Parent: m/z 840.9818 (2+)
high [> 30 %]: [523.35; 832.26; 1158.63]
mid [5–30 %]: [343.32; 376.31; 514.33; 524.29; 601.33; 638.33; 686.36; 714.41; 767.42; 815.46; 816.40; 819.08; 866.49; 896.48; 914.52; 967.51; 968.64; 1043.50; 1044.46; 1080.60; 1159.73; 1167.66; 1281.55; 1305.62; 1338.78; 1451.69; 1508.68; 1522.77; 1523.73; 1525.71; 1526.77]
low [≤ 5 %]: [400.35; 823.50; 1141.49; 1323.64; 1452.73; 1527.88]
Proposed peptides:
- [+229.1629]-LGNSITVEDFK[+229.1629] - 99%
PTMs: a TMT 6/10/11-plex tag on the N-terminus and a TMT 6/10/11-plex tag on K11; Chemical formula: C70[13C]8H127N15[15N]2O23; Calculated monoisotopic mass: 1679.9500 Da; Precursor error: -0.6 ppm; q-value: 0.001; From protein: Large ribosomal subunit protein uL3c (rpl3, B1X508); Protein positions: 93-103; Measured neutral mass: 1679.949 Da; Residues whose order the peaks leave open: none
Peak identities:
376.31,y(1) +K[+229.1629]
523.35,y(2) +F
638.33,y(3) +D
767.42,y(4) +E
866.49,y(5) +V
967.51,y(6) +T
1080.60,y(7) +I
1167.66,y(8) +S
1281.55,y(9) +N
1338.78,y(10) +G
343.32,b(1) +[+229.1629]-L
400.35,b(2) +G
514.33,b(3) +N
601.33,b(4) +S
714.41,b(5) +I
815.46,b(6) +T
914.52,b(7) +V
1043.50,b(8) +E
1158.63,b(9) +D
1305.62,b(10) +F
896.48,b(7)-H2O
1141.49,b(9)-NH3
686.36,a(5)
832.26,precursor-H2O²⁺
524.29,y(2)+i
816.40,b(6)+i
968.64,y(6)+i
1044.46,b(8)+i
1159.73,b(9)+i

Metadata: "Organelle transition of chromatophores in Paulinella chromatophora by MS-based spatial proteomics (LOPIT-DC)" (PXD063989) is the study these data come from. Species of origin: Paulinella chromatophora. Cleavage enzyme: trypsin. Data were collected with CID fragmentation on Orbitrap Fusion Lumos. Fragments were measured at unit resolution, so match them within 0.5 m/z.